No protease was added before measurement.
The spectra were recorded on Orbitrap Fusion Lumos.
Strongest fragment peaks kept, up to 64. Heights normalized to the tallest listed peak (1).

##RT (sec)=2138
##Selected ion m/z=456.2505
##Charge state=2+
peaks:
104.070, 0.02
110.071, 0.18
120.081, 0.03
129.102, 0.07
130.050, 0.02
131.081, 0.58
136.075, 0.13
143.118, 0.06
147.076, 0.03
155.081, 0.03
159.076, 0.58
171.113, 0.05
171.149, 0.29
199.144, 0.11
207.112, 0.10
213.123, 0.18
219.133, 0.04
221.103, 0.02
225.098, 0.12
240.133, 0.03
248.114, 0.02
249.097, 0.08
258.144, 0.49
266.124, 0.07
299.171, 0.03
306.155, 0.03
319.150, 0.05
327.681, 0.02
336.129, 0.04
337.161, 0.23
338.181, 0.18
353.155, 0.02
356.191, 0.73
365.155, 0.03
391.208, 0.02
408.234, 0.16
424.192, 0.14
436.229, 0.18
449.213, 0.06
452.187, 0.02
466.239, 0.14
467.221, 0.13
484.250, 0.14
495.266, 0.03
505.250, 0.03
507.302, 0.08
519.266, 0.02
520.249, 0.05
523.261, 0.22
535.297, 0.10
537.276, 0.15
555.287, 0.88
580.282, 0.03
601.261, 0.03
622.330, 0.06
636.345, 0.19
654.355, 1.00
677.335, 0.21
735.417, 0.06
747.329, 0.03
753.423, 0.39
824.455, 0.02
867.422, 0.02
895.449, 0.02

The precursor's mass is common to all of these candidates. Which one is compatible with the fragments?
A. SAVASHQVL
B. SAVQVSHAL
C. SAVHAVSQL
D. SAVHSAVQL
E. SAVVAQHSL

E fits best.

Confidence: 99%
Explained peaks: 219.133 y2; 356.191 y3; 484.250 y4; 555.287 y5; 654.355 y6; 327.681 y6++; 753.423 y7; 824.455 y8; 159.076 b2; 258.144 b3; 338.181 y3-H2O; 466.239 y4-H2O; 467.221 y4-NH3; 537.276 y5-H2O; 636.345 y6-H2O; 735.417 y7-H2O; 240.133 b3-H2O; 131.081 a2; 143.118 int AV-CO; 171.113 int AV; 171.149 int VV-CO; 199.144 int VV; 225.098 int HS; 266.124 int QH; 299.171 int VAQ; 337.161 int AQH; 353.155 int QHS; 424.192 int AQHS; 436.229 int VAQH; 110.071 imm(H)